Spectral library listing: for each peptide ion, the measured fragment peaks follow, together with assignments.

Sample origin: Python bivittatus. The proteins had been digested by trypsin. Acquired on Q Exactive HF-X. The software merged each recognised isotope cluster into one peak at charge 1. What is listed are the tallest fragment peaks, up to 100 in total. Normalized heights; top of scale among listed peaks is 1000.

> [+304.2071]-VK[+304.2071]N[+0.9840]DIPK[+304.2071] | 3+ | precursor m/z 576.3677
x=110.0716 y=245
x=112.0872 y=37
x=120.0810 y=66
x=136.0757 y=63
x=158.0925 y=51
x=159.0916 y=76
x=173.1495 y=48
x=175.0866 y=75
x=175.1190 y=225
x=179.1696 y=44
x=230.1702 y=337
x=232.1768 y=85
x=233.1802 y=146
x=271.1291 y=33
x=272.1323 y=49
x=305.2144 y=323 (tag ion)
x=319.2094 y=38
x=323.2250 y=280
x=342.1564 y=42
x=360.1660 y=51
x=376.2876 y=76 (a1)
x=387.2343 y=66
x=388.2879 y=125
x=390.2457 y=50
x=392.2498 y=31
x=393.2527 y=87
x=404.2828 y=203 (b1)
x=418.2980 y=42
x=418.7957 y=67 (b2++)
x=420.2422 y=27
x=433.2732 y=33
x=451.3200 y=310 (y1)
x=490.3313 y=49
x=491.2949 y=33
x=517.2889 y=42
x=533.2836 y=125
x=534.3577 y=113
x=548.3379 y=39
x=548.3729 y=895 (y2)
x=620.3364 y=33
x=661.4570 y=230 (y3)
x=663.3631 y=38 (internal K[+304.2071]N[+0.9840]D)
x=676.4490 y=51
x=677.3569 y=69
x=681.4641 y=62
x=701.4152 y=27
x=748.4227 y=44
x=776.4282 y=62
x=776.4837 y=264 (y4)
x=777.9812 y=39
x=790.4779 y=45
x=791.4772 y=139
x=792.4196 y=33
x=794.4866 y=40
x=795.4898 y=56
x=796.4920 y=134
x=836.5848 y=28 (b2)
x=854.5939 y=77
x=891.5113 y=131 (y5)
x=905.5024 y=45
x=906.5025 y=104
x=908.5117 y=35
x=909.5150 y=39
x=910.5179 y=47
x=911.5184 y=114
x=923.4457 y=31
x=951.6115 y=404 (b3)
x=974.4503 y=66
x=991.4784 y=161
x=992.4771 y=459
x=992.5510 y=58
x=995.4879 y=143
x=996.4919 y=182
x=997.4945 y=436
x=997.5703 y=52
x=1019.5886 y=111
x=1021.4750 y=50
x=1023.6002 y=90
x=1024.4844 y=49
x=1066.6387 y=656 (b4)
x=1152.6133 y=862
x=1167.6873 y=57
x=1179.7233 y=191 (b5)
x=1323.8116 y=92 (y6)
x=1341.8005 y=30
x=1387.7894 y=35
x=1399.8311 y=41
x=1404.8159 y=53
x=1406.8153 y=233
x=1410.8369 y=36
x=1412.8340 y=107
x=1414.8473 y=64
x=1416.8522 y=145
x=1418.8534 y=102
x=1422.8813 y=54
x=1497.9240 y=53
x=1548.9305 y=45
x=1565.9510 y=503
x=1570.9667 y=1000
x=1727.0905 y=664 (prec)
Est. probability: 0.99

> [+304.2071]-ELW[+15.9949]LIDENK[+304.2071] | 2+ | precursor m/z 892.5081
x=110.0717 y=148
x=110.0745 y=13
x=112.0873 y=15
x=115.0871 y=13
x=120.0810 y=97
x=136.0757 y=58
x=155.0817 y=14
x=156.0770 y=21
x=159.0918 y=17 (Imm-W)
x=167.0813 y=16
x=173.1497 y=25
x=175.1189 y=78
x=176.1599 y=21
x=178.1665 y=21
x=179.1698 y=48
x=185.0921 y=14
x=197.1283 y=15
x=201.1234 y=12
x=213.0867 y=14
x=226.1186 y=13
x=227.1028 y=16
x=230.1702 y=278
x=232.1768 y=86
x=233.1802 y=119
x=235.1192 y=13
x=248.1938 y=28
x=253.1288 y=14
x=270.1597 y=16
x=288.2033 y=16
x=298.1554 y=20
x=305.2142 y=295 (tag ion)
x=310.1396 y=14
x=314.1499 y=14
x=316.1658 y=19 (internal LW[+15.9949])
x=322.2404 y=12
x=323.2248 y=204
x=348.2568 y=18
x=376.2516 y=15
x=388.2887 y=171
x=404.2831 y=24
x=406.2619 y=89 (a1)
x=411.2397 y=15
x=418.2988 y=47
x=429.2495 y=19 (internal LW[+15.9949]L)
x=433.2546 y=20
x=434.2568 y=574 (b1)
x=450.3175 y=17
x=451.3199 y=377 (y1)
x=519.3458 y=86 (a2)
x=534.3582 y=20
x=547.3408 y=393 (b2)
x=548.3738 y=16
x=550.3884 y=12
x=552.3681 y=13
x=562.2605 y=14
x=565.3630 y=167 (y2)
x=580.2712 y=12
x=610.3373 y=16 (y7-H2O++)
x=616.3629 y=13
x=648.4080 y=14
x=655.3094 y=12
x=676.3968 y=46 (y3-H2O)
x=694.4053 y=268 (y3)
x=721.4209 y=30 (a3)
x=731.4012 y=24 (b3-H2O)
x=749.4151 y=355 (b3)
x=769.3494 y=15
x=790.4785 y=13
x=792.4056 y=21 (y4-NH3)
x=809.4328 y=307 (y4)
x=834.5049 y=57 (a4)
x=844.4875 y=16 (b4-H2O)
x=862.4994 y=319 (b4)
x=863.4448 y=12
x=922.5166 y=213 (y5)
x=947.5872 y=21 (a5)
x=975.5095 y=13
x=975.5834 y=174 (b5)
x=1035.6012 y=121 (y6)
x=1059.5283 y=23
x=1072.5969 y=21 (b6-H2O)
x=1090.6106 y=221 (b6)
x=1201.6438 y=26 (b7-H2O)
x=1219.6617 y=332 (b7)
x=1237.6771 y=51 (y7)
x=1332.7479 y=15 (y8-H2O)
x=1333.6962 y=88 (b8)
x=1350.7588 y=58 (y8)
x=1351.7450 y=23
x=1479.8007 y=44
x=1536.8323 y=13
x=1551.8301 y=42
x=1554.8433 y=26
x=1604.8522 y=124
x=1609.8669 y=184
x=1622.8726 y=366
x=1627.8906 y=611
x=1720.0797 y=30
x=1765.9952 y=138
x=1784.0070 y=1000 (prec)
Est. probability: 0.90

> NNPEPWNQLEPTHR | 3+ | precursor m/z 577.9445
x=110.0716 y=149 (Imm-H)
x=112.0873 y=19 (Imm-R-NH3)
x=113.0348 y=39
x=116.0708 y=17
x=124.0394 y=32
x=125.0347 y=41
x=125.0710 y=123
x=136.0756 y=22
x=139.0501 y=26
x=142.0610 y=129
x=156.0767 y=29
x=158.0923 y=26 (y1-NH3)
x=159.0916 y=156 (Imm-W)
x=167.0450 y=167
x=170.0557 y=82
x=175.1189 y=289 (y1)
x=184.0716 y=423
x=187.0864 y=22
x=195.0399 y=231
x=195.0764 y=17
x=197.1282 y=23
x=199.1076 y=208 (internal PT)
x=201.0980 y=81 (a2)
x=212.0664 y=309 (b2-NH3)
x=215.1388 y=21
x=222.0872 y=21
x=226.0822 y=45
x=227.1024 y=181 (internal PE)
x=229.0929 y=206 (b2)
x=230.1701 y=27
x=243.1085 y=54 (internal NQ)
x=255.6425 y=61 (y4++)
x=256.1442 y=259 (internal PW-CO)
x=264.0977 y=67
x=284.1391 y=261 (internal PW)
x=295.1508 y=49 (y2-NH3)
x=301.1292 y=36 (internal WN)
x=307.0923 y=46
x=309.1190 y=72 (b3-NH3)
x=312.1777 y=74 (y2)
x=323.2247 y=59
x=324.1552 y=44 (internal PEP)
x=326.1454 y=25 (b3)
x=336.1968 y=18
x=356.1924 y=18 (internal NQL)
x=370.1876 y=21
x=395.1710 y=21
x=398.1821 y=149 (internal PWN)
x=412.1614 y=23
x=413.2251 y=60 (y3)
x=415.2087 y=63
x=420.2411 y=28
x=421.1350 y=27
x=438.1614 y=43 (b4-NH3)
x=450.2456 y=20
x=451.3197 y=60
x=455.1879 y=20 (b4)
x=466.2520 y=25
x=482.2397 y=19
x=492.2674 y=50 (y4-H2O)
x=493.2509 y=79 (y4-NH3)
x=509.2140 y=40
x=510.2782 y=1000 (y4)
x=526.2410 y=113 (internal PWNQ)
x=533.3260 y=21
x=562.2288 y=19
x=594.3012 y=18
x=621.3103 y=142 (y5-H2O)
x=624.2770 y=61 (internal PEPWN)
x=637.2711 y=23
x=640.3245 y=73
x=704.2653 y=28
x=721.2935 y=40 (b6-NH3)
x=734.4653 y=17
x=735.3098 y=33
x=735.4699 y=75
x=752.3366 y=43 (internal PEPWNQ)
x=752.4048 y=337 (y6)
x=762.3897 y=22
x=768.3676 y=32 (internal PWNQLE)
x=862.4523 y=21 (y7-H2O)
x=863.4374 y=64 (y7-NH3)
x=880.4633 y=161 (y7)
x=959.4709 y=20
x=960.4579 y=21
x=977.4797 y=75 (y8-NH3)
x=993.5677 y=132
x=994.5040 y=330 (y8)
x=998.5814 y=162
x=1005.4738 y=27
x=1146.5332 y=19
x=1154.7021 y=284
x=1163.5580 y=81 (y9-NH3)
x=1180.5854 y=124 (y9)
x=1191.5522 y=46
x=1242.5898 y=31
x=1260.6121 y=65 (y10-NH3)
x=1277.6362 y=675 (y10)
x=1388.6685 y=19 (y11-H2O)
x=1467.7080 y=22
Est. probability: 0.99